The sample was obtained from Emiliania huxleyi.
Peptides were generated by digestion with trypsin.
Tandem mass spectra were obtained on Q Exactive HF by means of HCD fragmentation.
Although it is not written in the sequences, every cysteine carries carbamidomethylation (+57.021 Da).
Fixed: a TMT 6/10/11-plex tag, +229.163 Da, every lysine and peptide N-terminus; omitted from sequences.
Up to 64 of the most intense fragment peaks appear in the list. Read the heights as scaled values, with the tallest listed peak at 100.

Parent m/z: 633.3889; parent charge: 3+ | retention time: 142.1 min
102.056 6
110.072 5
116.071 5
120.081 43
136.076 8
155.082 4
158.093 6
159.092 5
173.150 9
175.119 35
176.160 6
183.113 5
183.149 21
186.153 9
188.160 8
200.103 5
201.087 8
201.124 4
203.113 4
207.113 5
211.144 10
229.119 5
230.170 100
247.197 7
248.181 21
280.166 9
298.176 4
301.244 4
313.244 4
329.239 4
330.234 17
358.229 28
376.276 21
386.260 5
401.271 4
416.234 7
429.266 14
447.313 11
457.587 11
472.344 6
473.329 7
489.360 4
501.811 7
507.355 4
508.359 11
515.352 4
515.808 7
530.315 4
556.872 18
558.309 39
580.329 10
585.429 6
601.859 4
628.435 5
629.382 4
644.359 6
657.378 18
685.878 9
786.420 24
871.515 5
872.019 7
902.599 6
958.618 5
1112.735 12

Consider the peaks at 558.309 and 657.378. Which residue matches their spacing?
Gap of 99.069 observed, consistent with residue mass 99.068 for valine (V).

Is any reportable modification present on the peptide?
No, nothing to report.

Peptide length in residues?
13 amino acid residues.

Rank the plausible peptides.
QAEVEPLSAVLKR
Probability: 0.99

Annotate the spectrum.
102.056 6 immonium E
110.072 5 unassigned
116.071 5 unassigned
120.081 43 unassigned
136.076 8 unassigned
155.082 4 unassigned
158.093 6 y_1-NH3
159.092 5 unassigned
173.150 9 unassigned
175.119 35 y_1
176.160 6 unassigned
183.113 5 unassigned
183.149 21 unassigned
186.153 9 unassigned
188.160 8 unassigned
200.103 5 unassigned
201.087 8 unassigned
201.124 4 unassigned
203.113 4 unassigned
207.113 5 unassigned
211.144 10 unassigned
229.119 5 unassigned
230.170 100 cleaved tag
247.197 7 unassigned
248.181 21 unassigned
280.166 9 internal PLS-H2O
298.176 4 internal PLS
301.244 4 unassigned
313.244 4 unassigned
329.239 4 unassigned
330.234 17 a_1
358.229 28 b_1
376.276 21 unassigned
386.260 5 unassigned
401.271 4 a_2
416.234 7 unassigned
429.266 14 b_2
447.313 11 unassigned
457.587 11 unassigned
472.344 6 unassigned
473.329 7 unassigned
489.360 4 unassigned
501.811 7 unassigned
507.355 4 unassigned
508.359 11 unassigned
515.352 4 y_2-NH3
515.808 7 unassigned
530.315 4 a_3
556.872 18 y_8^2
558.309 39 b_3
580.329 10 unassigned
585.429 6 unassigned
601.859 4 unassigned
628.435 5 y_3-NH3
629.382 4 a_4
644.359 6 unassigned
657.378 18 b_4
685.878 9 unassigned
786.420 24 b_5
871.515 5 unassigned
872.019 7 unassigned
902.599 6 y_6
958.618 5 unassigned
1112.735 12 y_8

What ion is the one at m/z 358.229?
m/z: 358.229 | Ion: b_1 | Description: the first residue (Q), charge 1+

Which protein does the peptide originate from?
Uncharacterized protein (EMIHUDRAFT_457279, R1EJJ4), residues 4 to 16 (shared; other genes: 2).